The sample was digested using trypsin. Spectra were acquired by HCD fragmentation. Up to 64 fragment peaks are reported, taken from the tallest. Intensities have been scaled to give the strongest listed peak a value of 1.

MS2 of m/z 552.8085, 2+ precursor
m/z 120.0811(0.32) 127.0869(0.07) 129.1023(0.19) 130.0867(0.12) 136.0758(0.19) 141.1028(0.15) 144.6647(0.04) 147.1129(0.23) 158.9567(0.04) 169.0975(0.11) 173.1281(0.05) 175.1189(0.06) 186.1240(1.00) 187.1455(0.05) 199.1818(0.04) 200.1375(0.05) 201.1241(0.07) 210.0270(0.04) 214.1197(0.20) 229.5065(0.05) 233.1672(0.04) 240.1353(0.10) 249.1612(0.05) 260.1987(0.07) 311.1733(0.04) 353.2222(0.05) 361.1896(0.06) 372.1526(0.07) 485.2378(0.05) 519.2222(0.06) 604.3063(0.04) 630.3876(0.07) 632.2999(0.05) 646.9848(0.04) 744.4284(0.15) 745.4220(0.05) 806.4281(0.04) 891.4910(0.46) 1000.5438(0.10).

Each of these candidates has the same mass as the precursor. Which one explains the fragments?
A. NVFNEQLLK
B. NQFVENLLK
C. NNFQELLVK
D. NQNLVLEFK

NVFNEQLLK, choice A. Matches among the b and y ions: 7 for A, 2 for B, 1 for C and 1 for D.

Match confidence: near certain
Identified fragments: immonium F = 120.0811, y1-18 = 129.1023, y1-17 = 130.0867, y1 = 147.1129, a2 = 186.1240, b2 = 214.1197, y2 = 260.1987, b3 = 361.1896, int(NEQ) = 372.1526, int(NEQL) = 485.2378, int(FNEQ) = 519.2222, y5 = 630.3876, y6 = 744.4284, y7 = 891.4910